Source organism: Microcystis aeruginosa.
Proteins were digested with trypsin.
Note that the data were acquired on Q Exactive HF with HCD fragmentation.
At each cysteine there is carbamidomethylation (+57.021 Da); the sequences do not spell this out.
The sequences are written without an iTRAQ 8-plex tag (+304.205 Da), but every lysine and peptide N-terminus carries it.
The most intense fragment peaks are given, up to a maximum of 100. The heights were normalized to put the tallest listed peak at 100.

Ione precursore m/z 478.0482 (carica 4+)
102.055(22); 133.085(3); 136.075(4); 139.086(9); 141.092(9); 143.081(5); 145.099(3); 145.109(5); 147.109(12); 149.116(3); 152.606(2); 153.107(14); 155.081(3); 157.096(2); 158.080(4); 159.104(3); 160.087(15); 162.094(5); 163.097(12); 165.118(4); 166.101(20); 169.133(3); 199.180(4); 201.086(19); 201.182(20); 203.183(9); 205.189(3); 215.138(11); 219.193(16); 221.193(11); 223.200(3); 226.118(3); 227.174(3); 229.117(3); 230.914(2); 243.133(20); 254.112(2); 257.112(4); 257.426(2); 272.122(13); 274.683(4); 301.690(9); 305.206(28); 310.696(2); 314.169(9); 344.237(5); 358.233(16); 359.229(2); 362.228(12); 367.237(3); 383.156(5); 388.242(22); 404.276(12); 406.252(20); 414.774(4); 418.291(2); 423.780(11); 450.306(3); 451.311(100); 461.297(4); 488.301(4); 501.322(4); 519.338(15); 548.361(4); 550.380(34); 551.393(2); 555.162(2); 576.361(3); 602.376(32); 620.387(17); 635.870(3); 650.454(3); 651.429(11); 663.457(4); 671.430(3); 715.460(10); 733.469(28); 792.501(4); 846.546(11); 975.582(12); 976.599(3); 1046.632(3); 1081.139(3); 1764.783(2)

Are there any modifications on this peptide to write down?
No, nothing to report.

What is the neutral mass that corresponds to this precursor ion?
From (m/z − 1.00728) × 4 we get 1908.164 Da.

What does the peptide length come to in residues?
It contains 12 residues.

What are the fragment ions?
mz,ion
102.055,E immonium
254.112,int(EAA-H2O)
272.122,int(EAA)
314.169,int(LEA)
388.242,y4-NH3++
406.252,b1+
451.311,y1+
501.322,b2-H2O+
519.338,b2+
550.380,y2+
602.376,b3-H2O+
620.387,b3+
663.457,y3+
715.460,b4-H2O+
733.469,b4+
792.501,y4+
846.546,b5+
975.582,b6+
1046.632,b7+

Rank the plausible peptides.
#1 TLTLLEAAELVK (99%)

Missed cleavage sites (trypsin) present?
No missed sites.

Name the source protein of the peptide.
Large ribosomal subunit protein bL12 (rplL, B3DFA3), residues 13 to 24.

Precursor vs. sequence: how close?
The calculated m/z equals 478.0512; accordingly, the error equals -6.3 ppm.